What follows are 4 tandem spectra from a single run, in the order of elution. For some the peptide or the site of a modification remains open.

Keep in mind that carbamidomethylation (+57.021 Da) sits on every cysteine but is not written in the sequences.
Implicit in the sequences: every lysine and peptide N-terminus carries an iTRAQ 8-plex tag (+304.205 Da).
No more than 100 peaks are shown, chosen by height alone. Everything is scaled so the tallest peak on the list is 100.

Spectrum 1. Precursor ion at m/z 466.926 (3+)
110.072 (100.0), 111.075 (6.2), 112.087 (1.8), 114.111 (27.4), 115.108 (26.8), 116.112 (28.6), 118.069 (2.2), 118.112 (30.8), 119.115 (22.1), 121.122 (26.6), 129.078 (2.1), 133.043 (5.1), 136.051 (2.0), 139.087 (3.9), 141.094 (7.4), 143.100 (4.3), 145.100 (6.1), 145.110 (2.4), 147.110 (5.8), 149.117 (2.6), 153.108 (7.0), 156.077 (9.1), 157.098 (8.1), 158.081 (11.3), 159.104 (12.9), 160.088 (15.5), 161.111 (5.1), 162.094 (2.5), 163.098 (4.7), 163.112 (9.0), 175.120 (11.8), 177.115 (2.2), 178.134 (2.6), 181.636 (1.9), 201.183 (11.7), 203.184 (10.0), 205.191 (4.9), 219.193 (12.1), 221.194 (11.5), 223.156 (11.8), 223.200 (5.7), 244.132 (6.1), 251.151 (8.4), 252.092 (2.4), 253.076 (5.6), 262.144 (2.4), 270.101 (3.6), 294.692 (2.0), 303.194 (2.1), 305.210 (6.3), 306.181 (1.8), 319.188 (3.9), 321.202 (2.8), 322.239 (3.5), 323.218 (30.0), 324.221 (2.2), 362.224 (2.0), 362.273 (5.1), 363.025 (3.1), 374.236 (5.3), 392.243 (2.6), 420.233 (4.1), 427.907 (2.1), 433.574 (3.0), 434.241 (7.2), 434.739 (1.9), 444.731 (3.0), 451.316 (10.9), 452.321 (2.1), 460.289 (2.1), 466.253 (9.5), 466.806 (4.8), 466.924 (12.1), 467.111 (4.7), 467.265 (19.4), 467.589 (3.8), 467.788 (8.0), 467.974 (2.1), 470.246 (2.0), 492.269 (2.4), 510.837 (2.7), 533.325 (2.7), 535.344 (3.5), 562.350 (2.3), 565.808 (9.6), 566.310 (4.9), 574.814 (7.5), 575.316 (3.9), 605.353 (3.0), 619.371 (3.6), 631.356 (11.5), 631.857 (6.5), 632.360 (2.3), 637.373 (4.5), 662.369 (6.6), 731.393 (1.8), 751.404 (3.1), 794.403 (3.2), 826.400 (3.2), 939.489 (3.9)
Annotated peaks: no assignments
Best match: no reliable match

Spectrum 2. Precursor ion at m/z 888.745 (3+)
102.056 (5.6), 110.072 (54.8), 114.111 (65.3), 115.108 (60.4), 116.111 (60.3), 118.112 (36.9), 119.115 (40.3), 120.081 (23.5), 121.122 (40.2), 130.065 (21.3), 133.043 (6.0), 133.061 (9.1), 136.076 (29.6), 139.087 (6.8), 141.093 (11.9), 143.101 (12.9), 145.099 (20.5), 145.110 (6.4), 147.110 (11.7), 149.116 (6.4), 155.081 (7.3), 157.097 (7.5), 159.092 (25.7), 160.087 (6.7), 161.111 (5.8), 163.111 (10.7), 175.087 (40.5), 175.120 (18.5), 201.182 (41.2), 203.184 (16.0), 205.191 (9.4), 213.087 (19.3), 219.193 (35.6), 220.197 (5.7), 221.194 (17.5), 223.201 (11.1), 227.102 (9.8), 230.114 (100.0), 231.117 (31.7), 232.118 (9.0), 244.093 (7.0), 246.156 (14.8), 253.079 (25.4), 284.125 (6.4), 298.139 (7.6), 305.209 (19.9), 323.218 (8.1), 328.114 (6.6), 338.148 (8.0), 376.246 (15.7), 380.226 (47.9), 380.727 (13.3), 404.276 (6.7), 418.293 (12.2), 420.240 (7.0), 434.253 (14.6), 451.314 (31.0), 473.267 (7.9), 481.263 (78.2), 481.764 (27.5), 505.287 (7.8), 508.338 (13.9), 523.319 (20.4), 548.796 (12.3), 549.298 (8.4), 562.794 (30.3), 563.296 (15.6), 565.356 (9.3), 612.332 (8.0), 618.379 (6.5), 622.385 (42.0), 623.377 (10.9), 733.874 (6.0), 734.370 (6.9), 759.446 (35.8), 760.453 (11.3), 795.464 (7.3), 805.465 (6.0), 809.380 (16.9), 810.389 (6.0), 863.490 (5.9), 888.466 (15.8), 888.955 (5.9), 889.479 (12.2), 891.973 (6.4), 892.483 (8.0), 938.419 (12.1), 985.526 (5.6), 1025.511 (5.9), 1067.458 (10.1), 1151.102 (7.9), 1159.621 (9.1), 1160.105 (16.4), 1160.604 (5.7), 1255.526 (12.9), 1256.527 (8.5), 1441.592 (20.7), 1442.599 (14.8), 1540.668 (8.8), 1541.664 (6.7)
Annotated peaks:
175.12  y1 +R
246.16  y2 +A
809.38  y7
938.42  y8 +E
1067.46  y9 +E
1255.53  y11 +GM
1441.59  y13 +GE
1540.67  y14 +V
376.25  b1 +A
523.32  b2 +F
622.39  b3 +V
759.45  b4 +H
380.23  b4++
481.26  b5++ +W(+15.99)
562.79  b6++ +Y
612.33  b7++ +V
733.87  b10++ +GEG
230.11  y4-NH3++
157.10  VG internal
244.09  GEG internal
102.06  Imm-E
110.07  Imm-H
136.08  Imm-Y
159.09  Imm-W
114.11  reporter ion
115.11  reporter ion
116.11  reporter ion
118.11  reporter ion
119.12  reporter ion
121.12  reporter ion
380.73  b4++ M+1
481.76  b5++ M+1
563.30  b6++ M+1
734.37  b10++ M+1
760.45  b4 M+1
810.39  y7 M+1
1256.53  y11 M+1
1442.60  y13 M+1
1541.66  y14 M+1
Best match: AFVHW(+15.99)YVGEGMEEGEFTEAR (75%) / none of these (25%)

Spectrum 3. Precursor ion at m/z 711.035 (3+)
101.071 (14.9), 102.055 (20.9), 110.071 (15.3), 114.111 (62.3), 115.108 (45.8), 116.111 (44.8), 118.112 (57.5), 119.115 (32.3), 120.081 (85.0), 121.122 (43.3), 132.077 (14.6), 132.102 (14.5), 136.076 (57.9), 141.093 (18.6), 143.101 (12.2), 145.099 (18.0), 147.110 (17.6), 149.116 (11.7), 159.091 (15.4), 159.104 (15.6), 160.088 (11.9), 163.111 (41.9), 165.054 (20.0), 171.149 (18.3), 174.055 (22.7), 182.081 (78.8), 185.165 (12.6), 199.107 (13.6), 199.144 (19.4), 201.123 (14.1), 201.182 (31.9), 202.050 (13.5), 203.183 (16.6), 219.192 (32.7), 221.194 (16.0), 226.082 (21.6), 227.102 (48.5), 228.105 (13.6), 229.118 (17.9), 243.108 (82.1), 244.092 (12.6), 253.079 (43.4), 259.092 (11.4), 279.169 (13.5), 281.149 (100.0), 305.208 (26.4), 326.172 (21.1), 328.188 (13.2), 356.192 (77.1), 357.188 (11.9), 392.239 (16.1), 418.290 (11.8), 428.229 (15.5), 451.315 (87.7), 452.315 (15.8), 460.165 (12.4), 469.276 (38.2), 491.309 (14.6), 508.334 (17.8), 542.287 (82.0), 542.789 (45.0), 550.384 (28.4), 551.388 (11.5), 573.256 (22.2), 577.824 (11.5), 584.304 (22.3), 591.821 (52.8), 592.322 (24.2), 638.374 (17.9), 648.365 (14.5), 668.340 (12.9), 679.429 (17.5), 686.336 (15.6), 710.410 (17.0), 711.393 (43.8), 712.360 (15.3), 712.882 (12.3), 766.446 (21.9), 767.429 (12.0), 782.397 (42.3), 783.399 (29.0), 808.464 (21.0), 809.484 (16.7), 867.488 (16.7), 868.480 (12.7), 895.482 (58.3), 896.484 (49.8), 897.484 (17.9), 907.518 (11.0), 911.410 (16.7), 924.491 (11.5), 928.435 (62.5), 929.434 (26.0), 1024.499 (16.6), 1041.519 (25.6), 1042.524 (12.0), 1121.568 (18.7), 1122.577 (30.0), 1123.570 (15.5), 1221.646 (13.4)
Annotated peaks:
132.10  y1 +I
279.17  y2 +F
418.29  b1 +L
428.23  b5++
542.29  b7++ +ID
591.82  b8++ +V
648.37  b9++ +L
712.88  b10++ +E
101.07  Imm-Q
102.06  Imm-E
110.07  Imm-H
114.11  reporter ion
115.11  reporter ion
116.11  reporter ion
118.11  reporter ion
119.12  reporter ion
121.12  reporter ion
542.79  b7++ M+1
592.32  b8++ M+1
Best match: LGEHNIDVLEGNEQFI (90%)
Formula: C87[13C]7H147N24[15N]O31; Calculated mass: 2130.0900 Da; Explained intensity: 23%; Bonds covered: 8 of 15

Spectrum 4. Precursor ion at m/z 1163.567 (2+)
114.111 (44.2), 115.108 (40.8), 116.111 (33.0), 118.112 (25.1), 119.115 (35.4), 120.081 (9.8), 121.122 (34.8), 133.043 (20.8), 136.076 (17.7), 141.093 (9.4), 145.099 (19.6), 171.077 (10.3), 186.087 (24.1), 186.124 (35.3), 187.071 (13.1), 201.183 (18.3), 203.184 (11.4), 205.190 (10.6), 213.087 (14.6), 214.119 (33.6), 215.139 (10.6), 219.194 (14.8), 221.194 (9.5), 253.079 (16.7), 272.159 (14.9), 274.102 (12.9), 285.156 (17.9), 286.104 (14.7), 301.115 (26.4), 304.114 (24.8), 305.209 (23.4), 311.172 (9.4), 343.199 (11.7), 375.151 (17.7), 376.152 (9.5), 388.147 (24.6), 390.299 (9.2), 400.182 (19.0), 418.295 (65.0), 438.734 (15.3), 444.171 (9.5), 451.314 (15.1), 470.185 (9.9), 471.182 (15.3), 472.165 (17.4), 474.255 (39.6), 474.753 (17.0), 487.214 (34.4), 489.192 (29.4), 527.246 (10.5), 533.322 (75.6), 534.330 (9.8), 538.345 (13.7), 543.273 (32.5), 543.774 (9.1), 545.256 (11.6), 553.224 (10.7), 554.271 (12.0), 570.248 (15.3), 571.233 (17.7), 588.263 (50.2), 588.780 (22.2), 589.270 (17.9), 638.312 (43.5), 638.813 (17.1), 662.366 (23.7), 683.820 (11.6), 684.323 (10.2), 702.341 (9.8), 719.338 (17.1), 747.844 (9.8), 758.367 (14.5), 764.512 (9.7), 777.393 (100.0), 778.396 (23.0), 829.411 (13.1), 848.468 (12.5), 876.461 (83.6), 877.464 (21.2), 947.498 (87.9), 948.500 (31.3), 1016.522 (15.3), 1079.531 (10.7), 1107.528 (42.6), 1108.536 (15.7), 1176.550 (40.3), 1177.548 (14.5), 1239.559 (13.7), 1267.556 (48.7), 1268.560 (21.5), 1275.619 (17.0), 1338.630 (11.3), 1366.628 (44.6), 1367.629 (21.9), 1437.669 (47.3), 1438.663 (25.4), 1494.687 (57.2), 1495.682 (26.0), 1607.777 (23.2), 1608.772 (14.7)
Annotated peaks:
418.30  b1 +I
533.32  b2 +D
662.37  b3 +E
777.39  b4 +D
876.46  b5 +V
947.50  b6 +A
1107.53  b7 +C
1267.56  b8 +C
1366.63  b9 +V
1437.67  b10 +A
1494.69  b11 +G
1607.78  b12 +I
390.30  a1
848.47  a5
1079.53  a7
1239.56  a8
1338.63  a9
272.16  GIT internal
274.10  SDA internal
285.16  ANV internal
286.10  TSD-H2O internal
301.12  DAN internal
304.11  TSD internal
343.20  AGIT internal
375.15  TSDA internal
388.15  SDAN internal
400.18  DANV internal
133.04  Imm-C(cam)
114.11  reporter ion
115.11  reporter ion
116.11  reporter ion
118.11  reporter ion
119.12  reporter ion
121.12  reporter ion
376.15  TSDA internal M+1
534.33  b2 M+1
778.40  b4 M+1
877.46  b5 M+1
948.50  b6 M+1
1108.54  b7 M+1
1268.56  b8 M+1
1367.63  b9 M+1
1438.66  b10 M+1
1495.68  b11 M+1
1608.77  b12 M+1
Best match: IDEDVACCVAGITSDANVL (99%)
Formula: C89[13C]7H160N25[15N]O36S2; Calculated mass: 2325.1135 Da; Explained intensity: 59%; Bonds covered: 12 of 18

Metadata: The sample comes from Penaeus vannamei. The sample: material: hepatopancreas; treatment: white spot syndrome virus infection; time: 12 h post infection. Proteins were digested with trypsin. The experiment used Q Exactive HF as its mass spectrometer.